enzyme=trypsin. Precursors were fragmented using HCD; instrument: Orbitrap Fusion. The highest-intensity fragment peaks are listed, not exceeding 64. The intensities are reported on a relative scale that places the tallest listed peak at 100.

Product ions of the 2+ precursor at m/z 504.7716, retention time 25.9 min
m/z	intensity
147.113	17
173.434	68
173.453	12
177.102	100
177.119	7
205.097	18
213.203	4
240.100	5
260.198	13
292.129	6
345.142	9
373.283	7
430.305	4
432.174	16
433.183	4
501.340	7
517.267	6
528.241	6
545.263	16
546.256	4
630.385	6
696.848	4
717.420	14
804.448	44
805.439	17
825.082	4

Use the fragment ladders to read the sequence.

The precursor appears at m/z 504.7716 with charge 2+; its neutral mass is 1007.529 Da.

y series, read from the C-terminus, beginning at water plus a proton (19.018):
y1 147.113: +128.095 = K
y2 260.198: +113.085 = L/I
y3 373.283: +113.085 = L/I
y4 501.340: +128.057 = Q
y5 630.385: +129.045 = E
y6 717.420: +87.035 = S
y7 804.448: +87.028 = S
Remainder from the last y ion to MH+: 204.09 = perhaps F + G (order unknown)

From the N-terminus, the b series, with one proton (1.007) as its origin:
b2 205.097: +204.090 = perhaps F + G (order unknown)
b3 292.129: +87.032 = S

What the steps support is {204.090}SSEQLLK; they leave the rest open. I and L are not distinguished.

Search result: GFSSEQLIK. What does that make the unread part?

204.090: GF, 204.090 by calculation
Total: 1007.529 Da calculated, 1007.529 Da from the precursor.

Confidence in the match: very high
Fragment ions: 147.113 -> y1+ | 177.102 -> a2+ | 205.097 -> b2+ | 260.198 -> y2+ | 292.129 -> b3+ | 345.142 -> int(SEQ) | 373.283 -> y3+ | 432.174 -> int(SSEQ) | 501.340 -> y4+ | 630.385 -> y5+ | 717.420 -> y6+ | 804.448 -> y7+